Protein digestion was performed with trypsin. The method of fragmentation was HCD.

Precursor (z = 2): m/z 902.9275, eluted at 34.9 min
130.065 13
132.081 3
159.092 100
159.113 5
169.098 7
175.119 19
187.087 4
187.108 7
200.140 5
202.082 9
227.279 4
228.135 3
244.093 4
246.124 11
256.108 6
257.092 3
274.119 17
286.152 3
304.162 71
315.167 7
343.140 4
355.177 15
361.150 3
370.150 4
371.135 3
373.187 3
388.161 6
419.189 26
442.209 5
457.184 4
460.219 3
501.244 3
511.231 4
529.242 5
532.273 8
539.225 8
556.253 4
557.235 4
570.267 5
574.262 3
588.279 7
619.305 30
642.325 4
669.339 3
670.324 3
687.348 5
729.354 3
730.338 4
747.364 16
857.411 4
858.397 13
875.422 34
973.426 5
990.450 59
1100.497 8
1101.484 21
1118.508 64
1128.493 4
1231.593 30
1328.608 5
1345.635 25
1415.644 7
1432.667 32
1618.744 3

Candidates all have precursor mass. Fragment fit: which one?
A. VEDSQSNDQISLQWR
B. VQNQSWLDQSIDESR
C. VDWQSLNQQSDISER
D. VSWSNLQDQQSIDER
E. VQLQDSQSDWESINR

Option: D; peptide: VSWSNLQDQQSIDER.

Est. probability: 0.99
Annotation: 175.119 (y1), 304.162 (y2), 419.189 (y3), 532.273 (y4), 619.305 (y5), 747.364 (y6), 875.422 (y7), 990.450 (y8), 1118.508 (y9), 1231.593 (y10), 1345.635 (y11), 1432.667 (y12), 1618.744 (y13), 187.108 (b2), 373.187 (b3), 460.219 (b4), 574.262 (b5), 687.348 (b6), 286.152 (y2-H2O), 729.354 (y6-H2O), 730.338 (y6-NH3), 857.411 (y7-H2O), 858.397 (y7-NH3), 973.426 (y8-NH3), 1100.497 (y9-H2O), 1101.484 (y9-NH3), 1328.608 (y11-NH3), 1415.644 (y12-NH3), 169.098 (b2-H2O), 355.177 (b3-H2O), 442.209 (b4-H2O), 556.253 (b5-H2O), 557.235 (b5-NH3), 669.339 (b6-H2O), 670.324 (b6-NH3), 159.113 (a2), 200.140 (int. NL-CO), 202.082 (int. SN), 228.135 (int. NL), 244.093 (int. QD), 246.124 (int. SW-CO), 256.108 (int. SW-H2O), 274.119 (int. SW), 315.167 (int. SNL), 343.140 (int. SWS-H2O), 361.150 (int. SWS), 370.150 (int. WSN-H2O), 388.161 (int. WSN), 501.244 (int. WSNL), 159.092 (imm W)